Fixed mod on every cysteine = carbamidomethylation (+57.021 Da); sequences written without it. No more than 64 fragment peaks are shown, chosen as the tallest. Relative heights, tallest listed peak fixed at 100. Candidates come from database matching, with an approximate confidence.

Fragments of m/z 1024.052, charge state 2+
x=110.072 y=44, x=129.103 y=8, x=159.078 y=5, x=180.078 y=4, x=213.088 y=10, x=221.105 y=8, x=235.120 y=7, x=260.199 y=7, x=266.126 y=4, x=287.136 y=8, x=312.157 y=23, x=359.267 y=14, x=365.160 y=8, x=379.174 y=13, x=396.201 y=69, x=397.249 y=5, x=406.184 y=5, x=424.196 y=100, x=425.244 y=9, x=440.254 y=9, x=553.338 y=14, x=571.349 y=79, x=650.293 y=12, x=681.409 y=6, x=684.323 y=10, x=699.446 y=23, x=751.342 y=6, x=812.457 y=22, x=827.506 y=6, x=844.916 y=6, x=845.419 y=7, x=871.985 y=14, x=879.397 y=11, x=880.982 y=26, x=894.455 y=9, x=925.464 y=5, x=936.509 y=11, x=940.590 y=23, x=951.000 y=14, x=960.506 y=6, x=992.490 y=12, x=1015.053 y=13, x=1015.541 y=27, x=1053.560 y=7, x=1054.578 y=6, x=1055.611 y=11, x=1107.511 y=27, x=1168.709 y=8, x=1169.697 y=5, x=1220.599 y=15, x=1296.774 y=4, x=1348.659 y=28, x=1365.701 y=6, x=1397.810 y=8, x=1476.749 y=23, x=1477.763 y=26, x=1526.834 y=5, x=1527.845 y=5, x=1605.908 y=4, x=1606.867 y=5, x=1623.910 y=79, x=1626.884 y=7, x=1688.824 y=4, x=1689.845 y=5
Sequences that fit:
* SAQHPETQLDLQKPDVIK - high
Mods: none | Molecular formula: C89H147N25O30 | Theoretical neutral mass: 2046.0746 Da | Protein's organism: Homo sapiens | Stretches of unproven order: S1-A2, P5-E6, P14-D15
Annotated peaks:
x=110.072 y=44 = imm. H, x=129.103 y=8 = y1-H2O, x=159.078 y=5 = b2, x=180.078 y=4 = ?, x=213.088 y=10 = PD internal, x=221.105 y=8 = ?, x=235.120 y=7 = HP internal, x=260.199 y=7 = y2, x=266.126 y=4 = QH internal, x=287.136 y=8 = b3, x=312.157 y=23 = PDV internal, x=359.267 y=14 = y3, x=365.160 y=8 = ?, x=379.174 y=13 = ?, x=396.201 y=69 = a4, x=397.249 y=5 = ?, x=406.184 y=5 = b4-H2O, x=424.196 y=100 = b4, x=425.244 y=9 = PDVI internal, x=440.254 y=9 = KPDV internal, x=553.338 y=14 = y5-H2O, x=571.349 y=79 = y5, x=650.293 y=12 = b6, x=681.409 y=6 = ?, x=684.323 y=10 = PETQLD internal, x=699.446 y=23 = y6, x=751.342 y=6 = b7, x=812.457 y=22 = y14^2, x=827.506 y=6 = y7, x=844.916 y=6 = b15^2, x=845.419 y=7 = b15^2 13C, x=871.985 y=14 = y15-H2O^2, x=879.397 y=11 = b8, x=880.982 y=26 = y15^2, x=894.455 y=9 = b16^2, x=925.464 y=5 = ?, x=936.509 y=11 = y16-NH3^2, x=940.590 y=23 = y8, x=951.000 y=14 = b17^2, x=960.506 y=6 = ?, x=992.490 y=12 = b9, x=1015.053 y=13 = prec-H2O^2, x=1015.541 y=27 = prec-NH3^2, x=1053.560 y=7 = ?, x=1054.578 y=6 = ?, x=1055.611 y=11 = y9, x=1107.511 y=27 = b10, x=1168.709 y=8 = y10, x=1169.697 y=5 = ?, x=1220.599 y=15 = b11, x=1296.774 y=4 = y11, x=1348.659 y=28 = b12, x=1365.701 y=6 = ?, x=1397.810 y=8 = y12, x=1476.749 y=23 = b13, x=1477.763 y=26 = b13 13C, x=1526.834 y=5 = ?, x=1527.845 y=5 = ?, x=1605.908 y=4 = y14-H2O, x=1606.867 y=5 = y14-NH3, x=1623.910 y=79 = y14, x=1626.884 y=7 = ?, x=1688.824 y=4 = b15, x=1689.845 y=5 = ?

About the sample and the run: Sample origin: Homo sapiens. The data were collected using HCD fragmentation.